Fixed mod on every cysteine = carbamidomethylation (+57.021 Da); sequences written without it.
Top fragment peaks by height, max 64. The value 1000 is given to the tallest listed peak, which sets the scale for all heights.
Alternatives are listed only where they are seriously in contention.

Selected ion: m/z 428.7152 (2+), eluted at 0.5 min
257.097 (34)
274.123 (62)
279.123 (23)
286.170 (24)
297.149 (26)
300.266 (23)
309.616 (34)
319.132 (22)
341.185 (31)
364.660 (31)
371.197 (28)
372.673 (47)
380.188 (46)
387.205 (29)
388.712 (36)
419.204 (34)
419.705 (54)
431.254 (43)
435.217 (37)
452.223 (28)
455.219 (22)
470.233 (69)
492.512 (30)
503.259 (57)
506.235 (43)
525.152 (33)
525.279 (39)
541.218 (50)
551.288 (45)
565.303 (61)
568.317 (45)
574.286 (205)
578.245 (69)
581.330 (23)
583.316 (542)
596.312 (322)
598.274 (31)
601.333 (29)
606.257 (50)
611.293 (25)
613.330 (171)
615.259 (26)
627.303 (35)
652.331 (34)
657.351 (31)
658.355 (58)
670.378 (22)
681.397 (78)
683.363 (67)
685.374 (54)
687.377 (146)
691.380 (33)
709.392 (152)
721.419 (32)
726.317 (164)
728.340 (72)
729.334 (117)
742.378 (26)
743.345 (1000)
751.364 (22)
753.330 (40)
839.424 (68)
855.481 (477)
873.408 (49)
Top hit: LCLEHGK (prob. 0.75); alternatively none of these (prob. 0.25)
Assignments:
257.097 (34) "n/a"
274.123 (62) "b2"
279.123 (23) "n/a"
286.170 (24) "n/a"
297.149 (26) "n/a"
300.266 (23) "n/a"
309.616 (34) "n/a"
319.132 (22) "n/a"
341.185 (31) "n/a"
364.660 (31) "n/a"
371.197 (28) "n/a"
372.673 (47) "n/a"
380.188 (46) "int LEH"
387.205 (29) "b3"
388.712 (36) "n/a"
419.204 (34) "n/a"
419.705 (54) "n/a"
431.254 (43) "n/a"
435.217 (37) "n/a"
452.223 (28) "y4-H2O"
455.219 (22) "n/a"
470.233 (69) "y4"
492.512 (30) "n/a"
503.259 (57) "n/a"
506.235 (43) "n/a"
525.152 (33) "n/a"
525.279 (39) "n/a"
541.218 (50) "n/a"
551.288 (45) "n/a"
565.303 (61) "y5-H2O"
568.317 (45) "n/a"
574.286 (205) "n/a"
578.245 (69) "n/a"
581.330 (23) "n/a"
583.316 (542) "y5"
596.312 (322) "n/a"
598.274 (31) "n/a"
601.333 (29) "n/a"
606.257 (50) "n/a"
611.293 (25) "n/a"
613.330 (171) "n/a"
615.259 (26) "n/a"
627.303 (35) "n/a"
652.331 (34) "n/a"
657.351 (31) "n/a"
658.355 (58) "n/a"
670.378 (22) "n/a"
681.397 (78) "n/a"
683.363 (67) "n/a"
685.374 (54) "n/a"
687.377 (146) "n/a"
691.380 (33) "n/a"
709.392 (152) "n/a"
721.419 (32) "n/a"
726.317 (164) "y6-NH3"
728.340 (72) "n/a"
729.334 (117) "n/a"
742.378 (26) "n/a"
743.345 (1000) "y6"
751.364 (22) "n/a"
753.330 (40) "n/a"
839.424 (68) "n/a"
855.481 (477) "n/a"
873.408 (49) "n/a"

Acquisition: Sampled organism(s): Periconia digitata. Recorded for this sample: strain: Y3 (CNCM I-4278); material: mycelium. Digested with trypsin. Acquisition instrument: timsTOF Pro.